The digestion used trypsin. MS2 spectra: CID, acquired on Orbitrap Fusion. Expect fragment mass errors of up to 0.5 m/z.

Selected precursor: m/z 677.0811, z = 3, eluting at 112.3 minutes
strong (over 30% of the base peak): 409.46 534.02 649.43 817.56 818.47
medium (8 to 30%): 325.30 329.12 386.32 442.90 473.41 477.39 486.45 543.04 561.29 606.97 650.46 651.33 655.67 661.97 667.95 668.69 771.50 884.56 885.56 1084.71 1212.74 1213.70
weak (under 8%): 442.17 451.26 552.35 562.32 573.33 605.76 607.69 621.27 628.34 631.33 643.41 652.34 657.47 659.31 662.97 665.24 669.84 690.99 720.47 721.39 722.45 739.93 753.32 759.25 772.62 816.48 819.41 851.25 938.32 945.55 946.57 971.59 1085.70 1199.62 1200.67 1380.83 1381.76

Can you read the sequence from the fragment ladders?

The precursor is at m/z 677.0811, its charge is 3+, and its neutral mass is 2028.221 Da.

Take water plus a proton (19.018) as the start and read the y series from the C-terminus:
y1 451.26: +432.24 = K(+304.21)
y2 552.35: +101.09 = T
y3 649.43: +97.08 = P
y4 720.47: +71.04 = A
y5 817.56: +97.09 = P
y6 945.55: +127.99 = Q
Between the last y ion and the whole peptide (MH+): 1083.68 = an unassigned stretch

Take a proton (1.007) as the start and read the b series from the N-terminus:
b2 561.29: +560.28 = perhaps Q + Q, after taking off the terminal +304.21
b4 771.50: +210.21 = possibly L/I + P (order not shown)
b5 884.56: +113.06 = L/I
b6 971.59: +87.03 = S
b7 1084.71: +113.12 = L/I
b8 1212.74: +128.03 = Q
b10 1380.83: +168.09 = possibly A + P (order not shown)
The whole peptide (MH+ - H2O) lies 630.39 above the last b ion, matching an unassigned stretch

These steps get as far as (560.28 Da)(210.21 Da)LSLQPAPTK[TMTpro], leaving the gaps open. Mass does not tell L from I, so L stands for either.

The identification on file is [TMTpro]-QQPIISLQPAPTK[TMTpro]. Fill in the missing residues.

The gap of 560.28 is [TMTpro]-QQ, calculated 560.324.
The gap of 210.21 is PI, calculated 210.137.
Total: 2028.223 Da calculated, 2028.221 Da from the precursor.

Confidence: firm, 99%
Interpreted peaks: {"325.30": "y_3++", "386.32": "b_4++", "409.46": "y_5++", "442.90": "b_5++", "451.26": "y_1", "473.41": "y_6++", "477.39": "b_6-H2O++", "486.45": "b_6++", "534.02": "b_7-H2O++", "543.04": "b_7++", "552.35": "y_2", "561.29": "b_2", "562.32": "b_2 M+1", "573.33": "y_8++", "606.97": "b_8++", "631.33": "y_3-H2O", "649.43": "y_3", "650.46": "y_3 M+1", "655.67": "b_9++", "690.99": "b_10++", "720.47": "y_4", "771.50": "b_4", "772.62": "b_4 M+1", "817.56": "y_5", "818.47": "y_5 M+1", "884.56": "b_5", "885.56": "b_5 M+1", "945.55": "y_6", "971.59": "b_6", "1084.71": "b_7", "1085.70": "b_7 M+1", "1212.74": "b_8", "1213.70": "b_8 M+1", "1380.83": "b_10", "1381.76": "b_10 M+1"}